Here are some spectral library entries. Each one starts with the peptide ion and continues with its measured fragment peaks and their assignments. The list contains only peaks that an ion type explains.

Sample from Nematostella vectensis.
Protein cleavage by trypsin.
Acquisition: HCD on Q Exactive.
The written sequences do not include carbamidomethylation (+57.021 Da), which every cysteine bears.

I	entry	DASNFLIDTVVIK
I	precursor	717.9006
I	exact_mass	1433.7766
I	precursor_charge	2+
120.08,100 = imm F
129.10,54 = y1-H2O
147.11,39 = y1
159.08,56 = a2
187.07,63 = b2
260.20,24 = y2
349.15,20 = int. SNF
359.27,24 = y3
535.21,29 = b5
559.38,26 = y5
674.41,49 = y6
787.50,86 = y7
900.58,67 = y8
1047.64,26 = y9
$$$$
Match confidence: 99%

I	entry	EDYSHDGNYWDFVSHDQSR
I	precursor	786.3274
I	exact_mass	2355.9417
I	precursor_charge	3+
175.12,19 = y1
245.08,22 = b2
365.17,34 = y6 2+
390.21,38 = y3
488.24,23 = y8 2+
505.24,32 = y4
642.30,39 = y5
729.33,100 = y6
828.39,39 = y7
975.47,31 = y8
1081.39,31 = b9
1090.50,33 = y9
1382.49,22 = b11
$$$$
Match confidence: 99%

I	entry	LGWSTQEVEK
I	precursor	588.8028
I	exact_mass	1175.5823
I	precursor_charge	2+
84.05,30 = imm E-H2O
84.08,25 = imm K-NH3
86.10,75 = imm L/I
101.07,17 = imm Q
102.06,13 = imm E
129.10,100 = y1-H2O
130.09,8 = y1-NH3
147.11,17 = y1
159.09,47 = imm W
171.11,7 = b2
733.37,11 = y6
820.41,26 = y7
1006.48,7 = y8
1063.51,13 = y9
$$$$
Match confidence: 99%

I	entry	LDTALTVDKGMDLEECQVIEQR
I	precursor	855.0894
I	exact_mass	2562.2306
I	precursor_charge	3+
201.12,60 = a2
229.12,68 = b2
303.18,66 = y2
312.16,33 = b3-H2O
330.17,46 = b3
383.19,50 = b4-H2O
432.22,87 = y3
444.25,100 = int. TVDK
545.31,89 = y4
626.36,89 = y5-H2O
644.37,60 = y5
772.43,20 = y6
932.46,64 = y7
1025.47,21 = y17 2+
1061.51,46 = y8
1190.56,32 = y9
$$$$
Match confidence: 99%